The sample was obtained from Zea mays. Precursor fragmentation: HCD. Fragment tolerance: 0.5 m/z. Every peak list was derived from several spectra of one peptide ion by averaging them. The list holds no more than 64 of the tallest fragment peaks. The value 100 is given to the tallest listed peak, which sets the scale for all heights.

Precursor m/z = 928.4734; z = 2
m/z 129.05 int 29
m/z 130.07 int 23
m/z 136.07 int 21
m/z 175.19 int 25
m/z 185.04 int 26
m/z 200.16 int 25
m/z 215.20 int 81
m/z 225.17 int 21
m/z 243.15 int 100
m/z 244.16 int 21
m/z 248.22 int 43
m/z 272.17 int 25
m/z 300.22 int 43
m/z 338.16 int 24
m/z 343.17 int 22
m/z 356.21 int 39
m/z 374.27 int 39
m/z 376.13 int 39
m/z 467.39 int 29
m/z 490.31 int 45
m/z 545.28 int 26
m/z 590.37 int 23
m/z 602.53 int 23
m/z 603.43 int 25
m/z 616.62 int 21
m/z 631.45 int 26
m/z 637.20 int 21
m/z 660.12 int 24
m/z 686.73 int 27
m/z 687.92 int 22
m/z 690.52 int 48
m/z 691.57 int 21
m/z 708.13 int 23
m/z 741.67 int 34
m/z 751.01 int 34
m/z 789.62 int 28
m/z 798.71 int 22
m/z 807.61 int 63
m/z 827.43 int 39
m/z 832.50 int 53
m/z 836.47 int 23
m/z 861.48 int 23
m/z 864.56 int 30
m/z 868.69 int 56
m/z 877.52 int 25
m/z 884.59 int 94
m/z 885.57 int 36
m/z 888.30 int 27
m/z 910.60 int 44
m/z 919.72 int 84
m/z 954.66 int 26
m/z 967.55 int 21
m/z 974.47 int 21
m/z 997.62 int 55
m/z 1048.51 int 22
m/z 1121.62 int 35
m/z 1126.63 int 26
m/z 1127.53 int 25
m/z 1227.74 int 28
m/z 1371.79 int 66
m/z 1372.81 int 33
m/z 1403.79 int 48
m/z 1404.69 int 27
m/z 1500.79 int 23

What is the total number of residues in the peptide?
Its length is 18 residues.

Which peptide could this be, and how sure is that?
ELLEGSTELGHSINGATK (prob. 99%)

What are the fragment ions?
248.22 → y2 +TK
376.13 → y4 +GA
490.31 → y5 +N
603.43 → y6 +I
690.52 → y7 +S
827.43 → y8 +H
884.59 → y9 +G
997.62 → y10 +L
1126.63 → y11 +E
1227.74 → y12 +T
1371.79 → y14 +GS
686.73 → y14^2
1500.79 → y15 +E
751.01 → y15^2
807.61 → y16^2 +L
243.15 → b2 +EL
356.21 → b3 +L
129.05 → y1-18
225.17 → b2-18
338.16 → b3-18
467.39 → b4-18
954.66 → b9-18
215.20 → a2
919.72 → prec-18^2
691.57 → y7 iso1
885.57 → y9 iso1
1372.81 → y14 iso1

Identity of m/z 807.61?
The m/z 807.61 peak is y16^2, meaning the last 16 residues (LEGSTELGHSINGATK), charge 2+.

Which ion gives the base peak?
The ion observed at m/z 243.15 is b2. It represents the first 2 residues (EL), charge 1+.

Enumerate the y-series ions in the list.
y2, y4, y5, y6, y7, y8, y9, y10, y11, y12, y14, y15 and y16.